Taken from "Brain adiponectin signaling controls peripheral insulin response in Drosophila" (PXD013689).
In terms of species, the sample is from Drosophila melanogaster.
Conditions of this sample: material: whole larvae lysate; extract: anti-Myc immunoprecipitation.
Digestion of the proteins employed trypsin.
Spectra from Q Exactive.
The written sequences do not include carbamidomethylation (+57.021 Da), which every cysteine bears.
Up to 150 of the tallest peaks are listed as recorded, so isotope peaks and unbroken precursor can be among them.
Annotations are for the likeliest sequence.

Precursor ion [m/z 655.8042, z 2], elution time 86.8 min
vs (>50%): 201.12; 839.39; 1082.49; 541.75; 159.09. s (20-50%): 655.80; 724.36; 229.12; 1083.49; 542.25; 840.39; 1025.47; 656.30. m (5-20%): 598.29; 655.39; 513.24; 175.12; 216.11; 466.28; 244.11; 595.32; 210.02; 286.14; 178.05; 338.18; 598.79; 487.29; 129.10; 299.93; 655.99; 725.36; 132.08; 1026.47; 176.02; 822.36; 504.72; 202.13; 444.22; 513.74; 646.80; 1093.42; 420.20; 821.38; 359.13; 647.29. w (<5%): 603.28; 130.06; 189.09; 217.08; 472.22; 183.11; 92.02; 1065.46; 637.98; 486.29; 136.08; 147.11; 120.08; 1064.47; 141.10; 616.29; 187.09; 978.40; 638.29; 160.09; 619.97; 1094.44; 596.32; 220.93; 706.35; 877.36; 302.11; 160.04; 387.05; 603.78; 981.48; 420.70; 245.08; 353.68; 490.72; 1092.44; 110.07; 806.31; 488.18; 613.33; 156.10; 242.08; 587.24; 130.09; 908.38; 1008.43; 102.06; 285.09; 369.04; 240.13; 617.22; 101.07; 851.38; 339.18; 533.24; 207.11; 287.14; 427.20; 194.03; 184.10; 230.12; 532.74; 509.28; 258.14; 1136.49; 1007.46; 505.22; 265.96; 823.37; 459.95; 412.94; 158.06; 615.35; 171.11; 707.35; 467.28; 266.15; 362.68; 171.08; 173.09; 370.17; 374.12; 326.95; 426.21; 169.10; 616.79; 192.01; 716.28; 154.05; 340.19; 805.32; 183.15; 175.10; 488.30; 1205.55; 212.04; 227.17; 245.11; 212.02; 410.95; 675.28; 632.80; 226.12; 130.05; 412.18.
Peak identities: 175.12: y(1) +R; 338.18: y(2) +Y; 466.28: y(3) +K; 595.32: y(4) +E; 724.36: y(5) +E; 362.68: y(5)++; 839.39: y(6) +D; 420.20: y(6)++; 1025.47: y(7) +W; 513.24: y(7)++; 1082.49: y(8) +G; 541.75: y(8)++; 598.29: y(9)++ +L; 229.12: b(2) +DL; 286.14: b(3) +G; 472.22: b(4) +W; 587.24: b(5) +D; 716.28: b(6) +E; 1136.49: b(9) +EKY; 706.35: y(5)-H2O; 353.68: y(5)-H2O++; 821.38: y(6)-H2O; 822.36: y(6)-NH3; 1007.46: y(7)-H2O; 1008.43: y(7)-NH3; 504.72: y(7)-NH3++; 1064.47: y(8)-H2O; 1065.46: y(8)-NH3; 532.74: y(8)-H2O++; 201.12: a(2); 258.14: a(3); 444.22: a(4); 646.80: precursor-H2O++; 655.80: precursor++; 171.11: int LG; 216.11: int GW-CO; 217.08: int DE-CO; 244.11: int GW; 245.08: int DE; 302.11: int WD; 359.13: int GWD; 374.12: int DEE; 488.18: int GWDE; 102.06: immonium E; 136.08: immonium Y; 159.09: immonium W; 160.09: immonium W iso1; 202.13: a(2) iso1; 230.12: b(2) iso1; 245.11: int GW iso1; 287.14: b(3) iso1; 339.18: y(2) iso1; 420.70: y(6)++ iso1; 467.28: y(3) iso1; 505.22: y(7)-NH3++ iso1; 513.74: y(7)++ iso1; 533.24: y(8)-H2O++ iso1; 542.25: y(8)++ iso1; 596.32: y(4) iso1; 598.79: y(9)++ iso1; 707.35: y(5)-H2O iso1; 725.36: y(5) iso1; 823.37: y(6)-NH3 iso1; 840.39: y(6) iso1; 1026.47: y(7) iso1; 1083.49: y(8) iso1
Leading candidate: DLGWDEEKYR [99%]
Formula: C58H83N15O20
Monoisotopic mass: 1309.5939 Da
Error: -0.0 ppm
Bonds covered: 9 of 9
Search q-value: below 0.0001